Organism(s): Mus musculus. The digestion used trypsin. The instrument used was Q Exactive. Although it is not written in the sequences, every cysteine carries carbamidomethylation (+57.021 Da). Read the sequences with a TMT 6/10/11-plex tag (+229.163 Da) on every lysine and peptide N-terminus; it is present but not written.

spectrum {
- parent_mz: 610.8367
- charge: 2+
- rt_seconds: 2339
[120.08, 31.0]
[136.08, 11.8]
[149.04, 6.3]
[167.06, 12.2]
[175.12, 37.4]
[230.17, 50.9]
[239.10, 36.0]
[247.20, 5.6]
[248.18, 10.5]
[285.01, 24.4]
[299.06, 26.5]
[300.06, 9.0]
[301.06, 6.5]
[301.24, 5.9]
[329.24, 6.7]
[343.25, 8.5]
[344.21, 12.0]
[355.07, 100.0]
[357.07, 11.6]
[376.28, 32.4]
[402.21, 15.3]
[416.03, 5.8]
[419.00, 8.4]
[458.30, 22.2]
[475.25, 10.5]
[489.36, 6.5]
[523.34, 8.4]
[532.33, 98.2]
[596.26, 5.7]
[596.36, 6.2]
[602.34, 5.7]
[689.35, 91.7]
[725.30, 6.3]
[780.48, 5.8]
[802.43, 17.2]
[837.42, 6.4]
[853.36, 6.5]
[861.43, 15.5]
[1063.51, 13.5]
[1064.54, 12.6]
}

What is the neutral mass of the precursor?
Neutral mass = 2 × (m/z − 1.00728) = 1219.659 Da.

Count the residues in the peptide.
Residues: 8.

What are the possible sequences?
NMVDIPFR - probable, 95%

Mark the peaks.
175.12: y1+, 532.33: y4+, 344.21: b1+, 475.25: b2+, 689.35: b4+, 802.43: b5+, 402.21: y3-NH3+, 120.08: F immonium, 230.17: cleaved tag

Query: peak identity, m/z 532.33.
m/z 532.33 is labelled y4+, which refers to the last 4 residues (IPFR), charge 1+.

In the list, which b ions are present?
b1, b2, b4 and b5.

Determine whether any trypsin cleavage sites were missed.
It has none.